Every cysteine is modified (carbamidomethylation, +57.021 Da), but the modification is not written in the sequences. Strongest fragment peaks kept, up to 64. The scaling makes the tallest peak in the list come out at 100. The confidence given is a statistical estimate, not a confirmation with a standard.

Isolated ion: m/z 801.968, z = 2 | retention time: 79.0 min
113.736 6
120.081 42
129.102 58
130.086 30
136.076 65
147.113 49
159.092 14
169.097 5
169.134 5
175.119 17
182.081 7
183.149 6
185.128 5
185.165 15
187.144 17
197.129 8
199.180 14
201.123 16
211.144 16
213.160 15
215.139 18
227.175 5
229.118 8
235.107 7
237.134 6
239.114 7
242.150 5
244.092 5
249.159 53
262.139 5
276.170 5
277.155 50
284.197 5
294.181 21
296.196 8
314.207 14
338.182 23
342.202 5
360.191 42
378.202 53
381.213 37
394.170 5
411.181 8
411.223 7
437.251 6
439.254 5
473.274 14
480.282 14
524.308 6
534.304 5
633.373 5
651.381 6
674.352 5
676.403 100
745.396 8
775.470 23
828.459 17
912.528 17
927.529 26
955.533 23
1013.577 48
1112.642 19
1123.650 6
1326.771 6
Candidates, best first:
1. LYTLVTHVPVVSFK | 99%
Mods: none | Formula: C78H123N17O19 | Monoisotopic mass: 1601.9181 Da | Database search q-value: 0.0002 | Stretches of unproven order: L1-Y2, P9-V10
Annotation: 147.113 = y1 | 294.181 = y2 | 381.213 = y3 | 480.282 = y4 | 676.403 = y6 | 775.470 = y7 | 912.528 = y8 | 1013.577 = y9 | 1112.642 = y10 | 1326.771 = y12 | 277.155 = b2 | 378.202 = b3 | 828.459 = b7 | 927.529 = b8 | 1123.650 = b10 | 129.102 = y1-H2O | 130.086 = y1-NH3 | 276.170 = y2-H2O | 360.191 = b3-H2O | 473.274 = b4-H2O | 249.159 = a2 | 169.134 = int. VP-CO | 185.165 = int. LV-CO | 187.144 = int. TL-CO | 197.129 = int. VP | 201.123 = int. VT | 213.160 = int. LV | 215.139 = int. TL | 235.107 = int. SF | 237.134 = int. HV | 239.114 = int. TH | 296.196 = int. VPV | 314.207 = int. TLV | 338.182 = int. VTH | 437.251 = int. VTHV | 120.081 = imm(F) | 136.076 = imm(Y)

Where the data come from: The digest was prepared with trypsin. Instrument used: Q Exactive.